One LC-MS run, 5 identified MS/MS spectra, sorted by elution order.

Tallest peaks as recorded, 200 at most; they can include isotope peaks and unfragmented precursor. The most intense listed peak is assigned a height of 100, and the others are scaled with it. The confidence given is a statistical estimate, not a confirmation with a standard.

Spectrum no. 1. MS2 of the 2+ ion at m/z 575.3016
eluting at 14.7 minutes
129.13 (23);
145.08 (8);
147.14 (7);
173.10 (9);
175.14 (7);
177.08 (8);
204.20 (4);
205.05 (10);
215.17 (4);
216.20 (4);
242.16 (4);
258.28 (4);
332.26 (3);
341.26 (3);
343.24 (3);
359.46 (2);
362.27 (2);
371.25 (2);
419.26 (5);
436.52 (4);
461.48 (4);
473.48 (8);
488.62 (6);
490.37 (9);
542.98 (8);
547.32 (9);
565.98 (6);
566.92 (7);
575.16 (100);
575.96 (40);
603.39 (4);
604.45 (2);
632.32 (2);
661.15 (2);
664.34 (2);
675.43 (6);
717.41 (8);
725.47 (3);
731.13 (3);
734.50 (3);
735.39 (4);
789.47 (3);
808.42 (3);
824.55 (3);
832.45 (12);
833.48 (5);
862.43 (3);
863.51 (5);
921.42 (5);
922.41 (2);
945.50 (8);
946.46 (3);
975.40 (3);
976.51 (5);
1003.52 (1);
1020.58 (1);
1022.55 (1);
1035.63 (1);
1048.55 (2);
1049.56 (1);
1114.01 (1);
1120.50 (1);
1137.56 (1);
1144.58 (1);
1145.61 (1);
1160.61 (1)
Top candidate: TCLDNLASKGK
Match confidence: 90%
From protein: Ras GTPase-activating-like protein IQGAP1 (IQGAP1, P46940); Neutral mass: 1148.589 Da
Interpreted peaks: 147.14: y1 +K, 204.20: y2 +G, 332.26: y3 +K, 419.26: y4 +S, 490.37: y5 +A, 603.39: y6 +L, 717.41: y7 +N, 359.46: y7++, 832.45: y8 +D, 945.50: y9 +L, 473.48: y9++, 1048.55: y10 +C, 205.05: b2 +TC, 547.32: b5 +LDN, 1003.52: b10, 129.13: y1-H2O, 177.08: a2, 632.32: a6, 833.48: y8 isotope, 1049.56: y10 isotope

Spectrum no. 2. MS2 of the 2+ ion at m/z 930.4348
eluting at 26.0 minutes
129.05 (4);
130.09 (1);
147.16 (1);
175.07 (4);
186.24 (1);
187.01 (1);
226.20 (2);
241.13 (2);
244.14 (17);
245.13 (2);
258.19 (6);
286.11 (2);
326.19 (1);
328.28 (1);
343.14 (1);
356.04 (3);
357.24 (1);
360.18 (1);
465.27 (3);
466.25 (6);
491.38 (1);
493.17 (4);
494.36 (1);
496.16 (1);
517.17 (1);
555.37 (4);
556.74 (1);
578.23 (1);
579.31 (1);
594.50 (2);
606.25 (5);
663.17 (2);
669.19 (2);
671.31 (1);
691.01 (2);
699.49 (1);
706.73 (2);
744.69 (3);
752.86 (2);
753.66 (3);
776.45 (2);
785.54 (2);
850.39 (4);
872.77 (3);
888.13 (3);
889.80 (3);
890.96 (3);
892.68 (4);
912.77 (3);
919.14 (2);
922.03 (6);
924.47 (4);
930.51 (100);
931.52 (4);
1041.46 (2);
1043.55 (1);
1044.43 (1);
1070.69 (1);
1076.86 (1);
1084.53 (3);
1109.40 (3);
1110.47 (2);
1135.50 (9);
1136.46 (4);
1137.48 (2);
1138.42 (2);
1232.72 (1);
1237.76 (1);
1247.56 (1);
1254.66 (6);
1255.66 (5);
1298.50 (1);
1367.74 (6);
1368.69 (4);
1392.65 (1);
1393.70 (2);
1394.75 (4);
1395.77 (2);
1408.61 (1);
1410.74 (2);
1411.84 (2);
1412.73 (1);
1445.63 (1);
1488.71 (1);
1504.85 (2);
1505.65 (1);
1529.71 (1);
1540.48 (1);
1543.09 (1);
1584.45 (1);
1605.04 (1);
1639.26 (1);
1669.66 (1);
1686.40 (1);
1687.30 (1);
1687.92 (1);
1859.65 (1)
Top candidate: DCHHLGIQNNFDYKR
Match confidence: 90%
From protein: Deoxynucleoside triphosphate triphosphohydrolase SAMHD1 (SAMHD1, Q9Y3Z3); Neutral mass: 1858.855 Da
Interpreted peaks: 175.07: y1 +R, 466.25: y3 +YK, 1084.53: y8, 1254.66: y10 +GI, 1367.74: y11 +L, 1504.85: y12 +H, 752.86: y12++, 356.04: b3 +DCH, 493.17: b4 +H, 606.25: b5 +L, 663.17: b6 +G, 776.45: b7 +I, 286.11: y2-NH3, 465.27: a4, 578.23: a5, 1529.71: a13, 494.36: b4 isotope, 1255.66: y10 isotope, 1368.69: y11 isotope, 1505.65: y12 isotope

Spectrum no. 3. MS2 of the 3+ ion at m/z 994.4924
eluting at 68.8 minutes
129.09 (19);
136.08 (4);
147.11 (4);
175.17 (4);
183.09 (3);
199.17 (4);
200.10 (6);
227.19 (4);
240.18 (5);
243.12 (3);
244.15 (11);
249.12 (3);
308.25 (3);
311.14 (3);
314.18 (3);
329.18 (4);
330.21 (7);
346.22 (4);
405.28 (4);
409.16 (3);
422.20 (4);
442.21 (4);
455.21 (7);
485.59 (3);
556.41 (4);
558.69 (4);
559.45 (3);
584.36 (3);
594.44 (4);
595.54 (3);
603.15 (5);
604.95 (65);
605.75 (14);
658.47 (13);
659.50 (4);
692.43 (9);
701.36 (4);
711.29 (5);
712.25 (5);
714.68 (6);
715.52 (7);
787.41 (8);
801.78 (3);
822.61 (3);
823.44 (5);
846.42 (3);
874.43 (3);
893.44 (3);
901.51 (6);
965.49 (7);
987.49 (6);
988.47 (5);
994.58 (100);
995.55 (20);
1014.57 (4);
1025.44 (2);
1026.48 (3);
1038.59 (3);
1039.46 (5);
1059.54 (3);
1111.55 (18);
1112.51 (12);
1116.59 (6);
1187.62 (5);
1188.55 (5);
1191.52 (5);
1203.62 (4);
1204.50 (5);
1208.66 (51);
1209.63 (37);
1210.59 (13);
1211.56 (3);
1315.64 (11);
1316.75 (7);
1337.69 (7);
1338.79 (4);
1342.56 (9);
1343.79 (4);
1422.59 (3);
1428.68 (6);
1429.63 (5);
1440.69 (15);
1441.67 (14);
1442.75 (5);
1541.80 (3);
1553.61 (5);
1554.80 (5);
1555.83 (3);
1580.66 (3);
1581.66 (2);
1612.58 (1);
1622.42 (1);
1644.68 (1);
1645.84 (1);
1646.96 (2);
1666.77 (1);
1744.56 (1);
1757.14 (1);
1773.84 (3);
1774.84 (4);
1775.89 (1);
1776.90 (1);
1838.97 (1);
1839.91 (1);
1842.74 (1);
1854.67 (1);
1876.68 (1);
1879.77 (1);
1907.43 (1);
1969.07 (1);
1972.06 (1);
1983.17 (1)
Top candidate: FEKPENEIEAQLICEPPINGSSTPNPK
Match confidence: 90%
From protein: Protein NEDD1 (NEDD1, Q8NHV4); Neutral mass: 2980.455 Da
Interpreted peaks: 147.11: y1 +K, 244.15: y2 +P, 455.21: y4 +PN, 787.41: y8, 901.51: y9 +N, 1014.57: y10 +I, 1111.55: y11 +P, 1208.66: y12 +P, 604.95: y12++, 1337.69: y13 +E, 1440.69: y14 +C, 1666.77: y16 +LI, 405.28: b3 +FEK, 874.43: b7, 987.49: b8 +I, 1116.59: b9 +E, 1187.62: b10 +A, 594.44: b10++, 1315.64: b11 +Q, 658.47: b11++, 1428.68: b12 +L, 714.68: b12++, 1541.80: b13 +I, 1773.84: b15 +CE, 129.09: y1-H2O, 227.19: y2-NH3, 1191.52: y12-NH3, 249.12: a2, 846.42: a7, 1112.51: y11 isotope, 1209.63: y12 isotope, 1316.75: b11 isotope, 1338.79: y13 isotope, 1429.63: b12 isotope, 1441.67: y14 isotope, 1774.84: b15 isotope

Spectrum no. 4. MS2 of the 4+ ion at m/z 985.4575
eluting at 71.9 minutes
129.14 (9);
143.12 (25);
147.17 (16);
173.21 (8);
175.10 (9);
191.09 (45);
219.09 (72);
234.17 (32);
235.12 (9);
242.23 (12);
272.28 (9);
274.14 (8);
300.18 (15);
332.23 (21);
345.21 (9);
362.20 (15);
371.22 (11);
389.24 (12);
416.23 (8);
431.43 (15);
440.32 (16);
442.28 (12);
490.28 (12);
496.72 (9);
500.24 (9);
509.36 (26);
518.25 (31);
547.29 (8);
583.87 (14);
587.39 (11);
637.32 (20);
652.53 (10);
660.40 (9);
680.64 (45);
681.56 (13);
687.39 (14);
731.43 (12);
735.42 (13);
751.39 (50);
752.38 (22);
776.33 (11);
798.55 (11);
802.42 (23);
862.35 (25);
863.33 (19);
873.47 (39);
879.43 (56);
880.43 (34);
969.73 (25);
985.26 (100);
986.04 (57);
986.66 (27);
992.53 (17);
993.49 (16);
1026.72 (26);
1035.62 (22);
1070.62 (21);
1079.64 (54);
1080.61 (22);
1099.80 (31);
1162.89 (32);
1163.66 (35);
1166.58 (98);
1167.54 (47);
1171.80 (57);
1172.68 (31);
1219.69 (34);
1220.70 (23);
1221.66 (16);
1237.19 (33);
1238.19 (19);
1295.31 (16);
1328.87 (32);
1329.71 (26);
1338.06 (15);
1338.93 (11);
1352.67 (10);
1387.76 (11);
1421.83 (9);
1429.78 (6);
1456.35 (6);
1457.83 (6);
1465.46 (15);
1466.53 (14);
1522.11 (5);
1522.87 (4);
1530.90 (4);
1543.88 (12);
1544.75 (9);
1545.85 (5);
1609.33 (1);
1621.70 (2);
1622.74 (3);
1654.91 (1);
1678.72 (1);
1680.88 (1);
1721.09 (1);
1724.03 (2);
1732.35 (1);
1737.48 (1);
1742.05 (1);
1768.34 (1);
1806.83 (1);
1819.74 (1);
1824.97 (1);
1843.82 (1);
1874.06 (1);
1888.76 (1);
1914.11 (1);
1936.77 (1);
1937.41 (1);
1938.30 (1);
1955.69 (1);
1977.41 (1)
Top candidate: SMIGEPTNFVHTAHVGSGDLFSGMNSVSSIQNQM(+15.99)QSK
Match confidence: 99%
Share of listed intensity explained: 52%; Bonds covered: 20 of 36; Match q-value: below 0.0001; From protein: CDC42 small effector protein 2 (CDC42SE2, Q9NRR3); Neutral mass: 3937.801 Da; Order not fixed by the main ion series: S1-M2, P6-D19, L20-F21, S22-G23
Interpreted peaks: 147.17: y1 +K, 234.17: y2 +S, 362.20: y3 +Q, 509.36: y4 +M(+15.99), 637.32: y5 +Q, 751.39: y6 +N, 879.43: y7 +Q, 440.32: y7++, 992.53: y8 +I, 496.72: y8++, 1079.64: y9 +S, 1166.58: y10 +S, 583.87: y10++, 1352.67: y12 +SV, 219.09: b2 +SM, 332.23: b3 +I, 389.24: b4 +G, 518.25: b5 +E, 969.73: b19++, 1099.80: b21++ +LF, 1171.80: b23++ +SG, 1237.19: b24++ +M, 1338.06: b26++ +NS, 1530.90: b30++, 129.14: y1-H2O, 345.21: y3-NH3, 862.35: y7-NH3, 371.22: b4-H2O, 500.24: b5-H2O, 1328.87: b26-H2O++, 1421.83: b28-H2O++, 191.09: a2, 490.28: a5, 802.42: a8 or b15-H2O++, 752.38: y6 isotope, 880.43: y7 isotope, 1080.61: y9 isotope, 1167.54: y10 isotope

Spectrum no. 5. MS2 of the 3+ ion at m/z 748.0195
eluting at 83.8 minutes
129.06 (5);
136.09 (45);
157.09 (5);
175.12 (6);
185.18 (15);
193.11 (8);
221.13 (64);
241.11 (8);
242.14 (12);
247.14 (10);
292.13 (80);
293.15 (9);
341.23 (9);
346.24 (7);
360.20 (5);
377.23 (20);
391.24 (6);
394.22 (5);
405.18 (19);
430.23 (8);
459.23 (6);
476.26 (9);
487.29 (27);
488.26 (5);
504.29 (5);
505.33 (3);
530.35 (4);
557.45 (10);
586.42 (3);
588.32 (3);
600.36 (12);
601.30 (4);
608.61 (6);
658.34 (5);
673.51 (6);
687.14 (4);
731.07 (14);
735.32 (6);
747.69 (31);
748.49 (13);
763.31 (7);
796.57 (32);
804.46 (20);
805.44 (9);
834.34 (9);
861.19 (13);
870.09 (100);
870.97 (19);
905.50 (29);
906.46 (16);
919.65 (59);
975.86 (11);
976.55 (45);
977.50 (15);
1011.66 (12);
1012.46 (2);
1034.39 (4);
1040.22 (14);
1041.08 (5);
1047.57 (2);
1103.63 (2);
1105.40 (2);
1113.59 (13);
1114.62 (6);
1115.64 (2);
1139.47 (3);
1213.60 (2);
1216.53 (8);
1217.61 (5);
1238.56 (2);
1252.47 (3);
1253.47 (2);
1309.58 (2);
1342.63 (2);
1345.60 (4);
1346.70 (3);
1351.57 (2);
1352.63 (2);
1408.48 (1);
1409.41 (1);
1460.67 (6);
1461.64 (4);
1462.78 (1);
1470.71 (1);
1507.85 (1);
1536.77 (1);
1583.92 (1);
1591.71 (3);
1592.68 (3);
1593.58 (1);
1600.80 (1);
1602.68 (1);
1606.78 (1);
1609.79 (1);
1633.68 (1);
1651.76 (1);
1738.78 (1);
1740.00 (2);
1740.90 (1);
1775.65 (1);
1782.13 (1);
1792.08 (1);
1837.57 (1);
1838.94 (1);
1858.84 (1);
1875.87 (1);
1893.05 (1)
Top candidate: YGALVFMDECHATGFLGPTGR
Match confidence: 90%
From protein: 2-amino-3-ketobutyrate coenzyme A ligase, mitochondrial (GCAT, O75600); Neutral mass: 2241.037 Da
Interpreted peaks: 175.12: y1 +R, 430.23: y4 +PTG, 487.29: y5 +G, 600.36: y6 +L, 804.46: y8 +GF, 905.50: y9 +T, 976.55: y10 +A, 1113.59: y11 +H, 557.45: y11++, 1216.53: y12 +C, 1345.60: y13 +E, 673.51: y13++, 1460.67: y14 +D, 731.07: y14++, 1591.71: y15 +M, 796.57: y15++, 1738.78: y16 +F, 870.09: y16++, 919.65: y17++ +V, 975.86: y18++ +L, 1011.66: y19++ +A, 1040.22: y20++ +G, 221.13: b2 +YG, 292.13: b3 +A, 405.18: b4 +L, 504.29: b5 +V, 1034.39: b20++, 157.09: y1-H2O, 861.19: y16-H2O++, 193.11: a2, 377.23: a4, 476.26: a5, 136.09: immonium Y, 488.26: y5 isotope, 505.33: b5 isotope, 601.30: y6 isotope, 805.44: y8 isotope, 906.46: y9 isotope, 977.50: y10 isotope, 1114.62: y11 isotope, 1217.61: y12 isotope, 1346.70: y13 isotope, 1461.64: y14 isotope, 1592.68: y15 isotope

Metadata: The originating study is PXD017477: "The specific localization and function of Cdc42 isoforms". The sample was sourced from Homo sapiens. Experimental condition: strain: HEK; material: cell lysate; extract: GFP-Trap immunoprecipitation, on-bead trypsin/LysC digest; time: 2 days after transfection. The proteins underwent trypsin digestion. For these measurements the instrument was Orbitrap Fusion and fragmentation was done by HCD. Fragment tolerance: 0.5 m/z.